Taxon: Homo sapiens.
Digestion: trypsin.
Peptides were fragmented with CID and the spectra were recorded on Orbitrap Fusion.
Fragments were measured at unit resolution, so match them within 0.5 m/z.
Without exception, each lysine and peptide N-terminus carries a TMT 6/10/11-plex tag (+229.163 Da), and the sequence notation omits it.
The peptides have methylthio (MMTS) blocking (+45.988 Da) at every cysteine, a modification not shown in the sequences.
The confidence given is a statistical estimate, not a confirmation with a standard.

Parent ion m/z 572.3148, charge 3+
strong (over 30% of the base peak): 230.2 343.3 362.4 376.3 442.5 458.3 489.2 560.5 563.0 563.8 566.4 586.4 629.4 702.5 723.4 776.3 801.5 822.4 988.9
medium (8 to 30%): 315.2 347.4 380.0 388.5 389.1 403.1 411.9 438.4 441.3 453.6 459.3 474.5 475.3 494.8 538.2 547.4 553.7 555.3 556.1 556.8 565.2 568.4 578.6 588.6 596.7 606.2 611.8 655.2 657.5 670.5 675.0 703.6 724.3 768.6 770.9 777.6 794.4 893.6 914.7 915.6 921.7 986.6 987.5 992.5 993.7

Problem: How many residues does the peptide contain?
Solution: 13 residues long.

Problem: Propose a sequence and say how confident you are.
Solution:
1. NCISTVVHQGLIR - 99%

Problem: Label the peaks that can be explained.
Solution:
y6 2+ 362.4
y7 2+ 411.9
b6-H2O 2+ 438.4
y4-NH3 441.3
y4 458.3
y4 iso1 459.3
y10 2+ 555.3
b8 2+ 565.2
precursor-H2O 3+ 566.4
y5-H2O 568.4
y5 586.4
b3 606.2
y11 2+ 611.8
b9 2+ 629.4
y6 723.4
y6 iso1 724.3
b12 2+ 770.9
b5 794.4
y7 822.4
y8 921.7
b7 992.5

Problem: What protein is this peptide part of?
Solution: DNA-dependent protein kinase catalytic subunit (PRKDC, P78527), residues 477 to 489.

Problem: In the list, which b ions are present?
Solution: b3, b5, b7, b8, b9 and b12.

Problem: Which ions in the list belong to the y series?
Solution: y4, y5, y6, y7, y8, y10 and y11.